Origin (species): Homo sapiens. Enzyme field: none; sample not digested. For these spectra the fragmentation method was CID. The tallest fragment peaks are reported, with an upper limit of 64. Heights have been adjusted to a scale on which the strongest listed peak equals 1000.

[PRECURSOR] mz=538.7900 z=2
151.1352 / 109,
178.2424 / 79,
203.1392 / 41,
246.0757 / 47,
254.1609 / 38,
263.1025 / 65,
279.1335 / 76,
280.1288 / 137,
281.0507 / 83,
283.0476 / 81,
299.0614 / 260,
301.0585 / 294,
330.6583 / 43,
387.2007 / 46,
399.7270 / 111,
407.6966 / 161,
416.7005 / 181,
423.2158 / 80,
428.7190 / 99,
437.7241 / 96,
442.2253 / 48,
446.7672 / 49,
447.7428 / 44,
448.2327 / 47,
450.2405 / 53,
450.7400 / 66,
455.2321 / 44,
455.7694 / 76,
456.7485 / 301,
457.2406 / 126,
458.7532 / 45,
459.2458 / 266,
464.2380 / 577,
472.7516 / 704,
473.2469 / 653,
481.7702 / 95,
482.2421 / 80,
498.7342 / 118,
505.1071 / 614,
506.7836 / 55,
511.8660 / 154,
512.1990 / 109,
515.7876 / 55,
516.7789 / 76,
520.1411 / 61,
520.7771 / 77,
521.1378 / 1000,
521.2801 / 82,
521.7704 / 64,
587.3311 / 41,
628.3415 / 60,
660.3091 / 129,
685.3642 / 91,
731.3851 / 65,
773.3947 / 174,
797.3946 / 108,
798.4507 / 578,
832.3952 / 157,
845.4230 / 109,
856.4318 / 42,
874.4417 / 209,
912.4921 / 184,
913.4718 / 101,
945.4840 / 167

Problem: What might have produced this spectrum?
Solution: LPRGYGETAL
How sure: 99%

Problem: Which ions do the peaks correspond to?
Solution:
ion	m/z
b9++	473.2469
b9-H2O++	464.2380
b8	874.4417
b7	773.3947
b9	945.4840
int PRGYGE	660.3091
b8-H2O++	428.7190
b8++	437.7241
b7++	387.2007
b8-H2O	856.4318
y2	203.1392
b5	587.3311
Another precursor seems to contribute: RPVSSTGINF, charge 2, m/z 539.29; its peaks: b2 254.1609, y2 280.1288, b6 628.3415, b7 685.3642, b8 798.4507, b9 912.4921